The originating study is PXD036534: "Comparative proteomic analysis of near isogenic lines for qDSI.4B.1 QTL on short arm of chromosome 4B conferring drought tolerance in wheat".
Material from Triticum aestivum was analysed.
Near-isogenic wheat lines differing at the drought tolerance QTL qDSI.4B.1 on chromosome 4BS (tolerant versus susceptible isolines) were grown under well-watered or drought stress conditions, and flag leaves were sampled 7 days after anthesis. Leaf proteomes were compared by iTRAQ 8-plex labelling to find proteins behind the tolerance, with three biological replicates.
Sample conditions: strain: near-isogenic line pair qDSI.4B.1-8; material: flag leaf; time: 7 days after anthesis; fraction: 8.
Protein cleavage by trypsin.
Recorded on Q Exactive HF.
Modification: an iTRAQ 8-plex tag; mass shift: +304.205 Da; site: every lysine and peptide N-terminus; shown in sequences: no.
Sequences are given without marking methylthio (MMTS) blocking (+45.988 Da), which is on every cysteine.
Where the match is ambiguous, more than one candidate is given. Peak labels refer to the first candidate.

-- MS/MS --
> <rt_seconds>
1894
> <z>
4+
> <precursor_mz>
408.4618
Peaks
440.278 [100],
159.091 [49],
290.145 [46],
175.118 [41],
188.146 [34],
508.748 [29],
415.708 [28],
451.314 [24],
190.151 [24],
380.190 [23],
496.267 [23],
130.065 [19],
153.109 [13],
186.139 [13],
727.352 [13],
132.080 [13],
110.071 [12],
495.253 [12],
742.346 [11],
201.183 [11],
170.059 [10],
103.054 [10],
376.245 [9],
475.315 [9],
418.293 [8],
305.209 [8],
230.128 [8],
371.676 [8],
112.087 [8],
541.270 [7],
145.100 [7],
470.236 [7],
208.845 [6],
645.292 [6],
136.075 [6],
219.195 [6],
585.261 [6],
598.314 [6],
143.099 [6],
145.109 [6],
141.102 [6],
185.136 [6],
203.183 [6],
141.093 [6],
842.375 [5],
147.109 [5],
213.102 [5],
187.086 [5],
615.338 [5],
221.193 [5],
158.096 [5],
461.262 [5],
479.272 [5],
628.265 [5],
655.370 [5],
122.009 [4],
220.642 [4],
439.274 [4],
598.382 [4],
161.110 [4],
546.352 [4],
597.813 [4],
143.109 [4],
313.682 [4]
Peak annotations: 159.091 (Imm-W), 290.145 (y2), 175.118 (y1), 508.748 (y8(2+)), 415.708 (y7(2+)), 380.190 (y6(2+)), 742.346 (y6-NH3), 305.209 (tag ion), 371.676 (y6-NH3(2+)), 112.087 (Imm-R-NH3), 470.236 (int(PTRD)), 645.292 (y5-NH3), 136.075 (Imm-Y), 585.261 (int(PTRDD)), 615.338 (b2)
Proposed sequence: FYWAPTRDDR
Match probability: 0.99
Modified residues: only the fixed ones; Theoretical neutral mass: 1629.8206 Da; Intensity explained: 35%; Bonds covered: 5 of 9; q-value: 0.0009; Neutral mass: 1629.818 Da; Stretches of unproven order: F1-Y2, P5-D8